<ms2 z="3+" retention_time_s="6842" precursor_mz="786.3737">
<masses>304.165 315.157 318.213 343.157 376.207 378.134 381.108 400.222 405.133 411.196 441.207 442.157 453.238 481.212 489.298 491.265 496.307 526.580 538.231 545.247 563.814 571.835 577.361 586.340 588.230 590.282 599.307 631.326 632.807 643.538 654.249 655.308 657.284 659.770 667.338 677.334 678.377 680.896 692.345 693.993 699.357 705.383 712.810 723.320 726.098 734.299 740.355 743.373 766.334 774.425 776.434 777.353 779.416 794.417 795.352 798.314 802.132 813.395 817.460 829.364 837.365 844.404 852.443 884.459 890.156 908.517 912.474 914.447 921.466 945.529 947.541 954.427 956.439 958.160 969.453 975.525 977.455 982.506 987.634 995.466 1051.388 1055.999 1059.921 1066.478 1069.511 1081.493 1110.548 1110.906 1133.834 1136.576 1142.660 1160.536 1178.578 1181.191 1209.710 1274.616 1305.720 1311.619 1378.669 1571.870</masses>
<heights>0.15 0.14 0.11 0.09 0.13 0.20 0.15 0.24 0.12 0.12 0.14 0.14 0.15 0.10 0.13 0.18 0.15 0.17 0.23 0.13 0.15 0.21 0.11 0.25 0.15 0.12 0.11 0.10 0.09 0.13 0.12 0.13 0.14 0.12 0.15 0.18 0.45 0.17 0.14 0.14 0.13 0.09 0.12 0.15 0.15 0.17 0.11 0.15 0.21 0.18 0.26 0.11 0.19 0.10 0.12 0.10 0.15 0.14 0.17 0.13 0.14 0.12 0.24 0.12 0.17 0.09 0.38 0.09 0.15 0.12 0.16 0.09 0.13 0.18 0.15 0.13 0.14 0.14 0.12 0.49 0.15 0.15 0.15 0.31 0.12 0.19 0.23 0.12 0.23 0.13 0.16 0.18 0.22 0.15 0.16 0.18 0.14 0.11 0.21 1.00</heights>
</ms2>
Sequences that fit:
* [+42.0106]-ASDASHALEAALEQM[+15.9949]DGIIAGTK	90%
Chemical formula: C98H161N27O38S
Monoisotopic mass: 2356.1217 Da
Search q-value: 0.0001
Source protein: Liprin-beta-2 (PPFIBP2, Q8ND30)
Location: 2-24
Measured neutral mass: 2356.099 Da
Peak identities: 489.298 (y5); 590.282 (b12^2); 774.425 (y8); 777.353 (b8-H2O); 795.352 (b8); 921.466 (y9); 1066.478 (b11); 1160.536 (y11-H2O); 1178.578 (y11); 1274.616 (y12-NH3)

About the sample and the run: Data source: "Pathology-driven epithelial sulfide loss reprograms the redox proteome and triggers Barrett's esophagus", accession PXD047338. Species: Homo sapiens. Recorded for this sample: material: esophageal biopsy. Protease used: trypsin. For these measurements the instrument was timsTOF Pro 2.